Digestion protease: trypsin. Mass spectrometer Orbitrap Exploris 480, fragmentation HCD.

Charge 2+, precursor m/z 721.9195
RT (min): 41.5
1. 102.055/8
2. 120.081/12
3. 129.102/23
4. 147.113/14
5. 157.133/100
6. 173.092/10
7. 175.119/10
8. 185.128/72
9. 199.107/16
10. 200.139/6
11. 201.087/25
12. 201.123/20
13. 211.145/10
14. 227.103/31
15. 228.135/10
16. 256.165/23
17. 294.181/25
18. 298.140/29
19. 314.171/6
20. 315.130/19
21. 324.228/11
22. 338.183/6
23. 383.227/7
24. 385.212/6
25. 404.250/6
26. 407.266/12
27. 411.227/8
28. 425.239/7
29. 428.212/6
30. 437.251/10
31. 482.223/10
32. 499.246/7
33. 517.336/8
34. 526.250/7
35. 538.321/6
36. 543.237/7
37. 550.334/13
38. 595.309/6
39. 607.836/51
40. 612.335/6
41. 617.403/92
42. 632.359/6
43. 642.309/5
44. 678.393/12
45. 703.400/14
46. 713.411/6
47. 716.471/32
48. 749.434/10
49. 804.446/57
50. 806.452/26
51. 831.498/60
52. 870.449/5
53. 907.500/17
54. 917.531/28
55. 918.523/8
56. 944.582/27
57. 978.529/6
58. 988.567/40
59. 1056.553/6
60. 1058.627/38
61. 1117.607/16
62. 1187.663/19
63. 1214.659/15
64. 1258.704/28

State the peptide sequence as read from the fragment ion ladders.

Taking the precursor at m/z 721.9195 with its charge of 2+, we get a neutral mass of 1441.824 Da.

y ladder as read from the C-terminus, with water plus a proton (19.018) as the base:
y1 147.113: +128.095 = K
y2 294.181: +147.068 = F
y3 407.266: +113.085 = L/I
y5 617.403: +210.137 = a gap (could be L/I + P, in either order)
y6 716.471: +99.068 = V
y7 831.498: +115.027 = D
y8 944.582: +113.084 = L/I
y9 1058.627: +114.045 = N
y10 1187.663: +129.036 = E
y11 1258.704: +71.041 = A
The whole peptide (MH+) lies 184.13 above the last y ion, matching a gap (could be A + L/I, in either order)

b series, N-terminal end first, starting from the mass of a proton (1.007):
b2 185.128: +184.121 = a gap (could be A + L/I, in either order)
b3 256.165: +71.037 = A
b4 385.212: +129.047 = E
b5 499.246: +114.034 = N
b6 612.335: +113.089 = L/I

Reading, N- to C-terminus: [184.121 Da]AENLDV[210.137 Da]LFK (unresolved stretches are given as masses). L = Leu or Ile.

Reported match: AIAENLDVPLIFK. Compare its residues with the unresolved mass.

The gap of 184.121 is AI, calculated 184.121.
The gap of 210.137 is PL, calculated 210.137.
The whole peptide comes to 1441.818 Da, against 1441.824 measured.

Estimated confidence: 99%
Interpreted peaks: a2 = 157.133 | y5 = 617.403 | b2 = 185.128 | y7 = 831.498 | y9 = 1058.627 | y6 = 716.471 | y11 = 1258.704 | y8 = 944.582 | y2 = 294.181 | int(AE) = 201.087 | y1-18 = 129.102 | b3 = 256.165 | y10 = 1187.663 | int(AEN) = 315.130 | y1 = 147.113 | y3 = 407.266 | immonium F = 120.081 | int(PLI) = 324.228 | b5-17 = 482.223 | int(AE-28) = 173.092 | int(NL) = 228.135 | int(PL) = 211.145 | immonium E = 102.055 | int(LDVP) = 425.239 | b5 = 499.246 | b4 = 385.212 | b6 = 612.335 | int(IAEN) = 428.212 | int(NL-28) = 200.139 | b6-17 = 595.309 | int(IAE) = 314.171
Further peaks fit a co-eluting peptide: DLPEAITADISGLK/2 at m/z 721.89, with y4 = 404.250 | y5 = 517.336 | b5 = 526.250 | y6 = 632.359 | y7 = 703.400 | y8 = 804.446 | y9 = 917.531 | y10 = 988.567 | y11 = 1117.607 | y12 = 1214.659